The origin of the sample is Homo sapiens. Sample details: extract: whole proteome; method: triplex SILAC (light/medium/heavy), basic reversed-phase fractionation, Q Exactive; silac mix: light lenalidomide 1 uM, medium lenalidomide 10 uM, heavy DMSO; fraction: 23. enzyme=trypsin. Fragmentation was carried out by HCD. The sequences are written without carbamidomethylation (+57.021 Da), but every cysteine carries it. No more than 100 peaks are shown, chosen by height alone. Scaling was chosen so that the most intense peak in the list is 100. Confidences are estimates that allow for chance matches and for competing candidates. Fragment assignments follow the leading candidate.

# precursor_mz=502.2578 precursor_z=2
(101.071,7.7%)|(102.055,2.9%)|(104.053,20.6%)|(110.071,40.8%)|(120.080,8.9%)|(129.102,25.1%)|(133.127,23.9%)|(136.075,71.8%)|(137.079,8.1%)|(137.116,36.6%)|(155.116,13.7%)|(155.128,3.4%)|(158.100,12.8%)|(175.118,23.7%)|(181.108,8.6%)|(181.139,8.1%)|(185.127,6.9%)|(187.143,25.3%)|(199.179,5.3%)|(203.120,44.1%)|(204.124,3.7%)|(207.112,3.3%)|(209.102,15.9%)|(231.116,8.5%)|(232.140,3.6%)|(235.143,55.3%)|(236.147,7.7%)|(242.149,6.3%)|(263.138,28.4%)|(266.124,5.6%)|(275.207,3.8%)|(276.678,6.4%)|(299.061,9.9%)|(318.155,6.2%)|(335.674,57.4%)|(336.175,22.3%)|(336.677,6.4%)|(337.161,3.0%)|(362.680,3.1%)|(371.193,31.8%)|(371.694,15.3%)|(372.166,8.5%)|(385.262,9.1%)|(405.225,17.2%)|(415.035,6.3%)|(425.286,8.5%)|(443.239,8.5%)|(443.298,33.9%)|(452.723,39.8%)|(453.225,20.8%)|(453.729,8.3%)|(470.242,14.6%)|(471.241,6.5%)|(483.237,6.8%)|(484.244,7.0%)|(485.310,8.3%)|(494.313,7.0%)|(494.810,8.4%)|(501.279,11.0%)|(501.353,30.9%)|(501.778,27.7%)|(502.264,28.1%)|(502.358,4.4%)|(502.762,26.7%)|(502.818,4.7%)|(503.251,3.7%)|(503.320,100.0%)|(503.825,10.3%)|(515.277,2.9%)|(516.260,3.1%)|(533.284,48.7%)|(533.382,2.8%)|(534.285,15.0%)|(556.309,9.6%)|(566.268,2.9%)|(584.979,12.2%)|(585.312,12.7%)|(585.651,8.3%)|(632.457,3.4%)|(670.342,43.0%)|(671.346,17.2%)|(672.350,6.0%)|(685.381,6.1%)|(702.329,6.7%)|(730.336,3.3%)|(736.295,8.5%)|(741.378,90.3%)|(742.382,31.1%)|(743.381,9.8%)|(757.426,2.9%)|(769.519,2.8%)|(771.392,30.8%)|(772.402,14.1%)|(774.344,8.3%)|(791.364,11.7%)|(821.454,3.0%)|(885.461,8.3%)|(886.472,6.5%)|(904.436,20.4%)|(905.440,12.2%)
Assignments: 175.118: y1; 405.225: y3; 533.284: y4; 670.342: y5; 335.674: y5²⁺; 741.378: y6; 371.193: y6²⁺; 904.436: y7; 452.723: y7²⁺; 263.138: b2; 730.336: b6; 516.260: y4-NH3; 362.680: y6-NH3²⁺; 235.143: a2; 181.108: internal AH-CO; 203.120: internal MV-CO; 209.102: internal AH; 231.116: internal MV; 266.124: internal HQ; 337.161: internal AHQ; 372.166: internal YAH; 101.071: imm(Q); 104.053: imm(M); 110.071: imm(H); 136.075: imm(Y); 137.079: imm(Y) 13C; 204.124: internal MV-CO 13C; 236.147: a2 13C; 336.175: y5²⁺ 13C; 336.677: y5²⁺ 13C2; 371.694: y6²⁺ 13C; 453.225: y7²⁺ 13C; 453.729: y7²⁺ 13C2; 534.285: y4 13C; 671.346: y5 13C; 672.350: y5 13C2; 742.382: y6 13C; 743.381: y6 13C2; 905.440: y7 13C
Best candidate: VYAHQMVR - 0.99
Elemental formula: C44H70N14O11S
Calculated monoisotopic mass: 1002.5069 Da
Explained intensity: 54%
Bonds covered: 7 of 7
From protein: DNA mismatch repair protein Mlh1 (MLH1, P40692)
Taxon: Homo sapiens
Observed mass: 1002.501 Da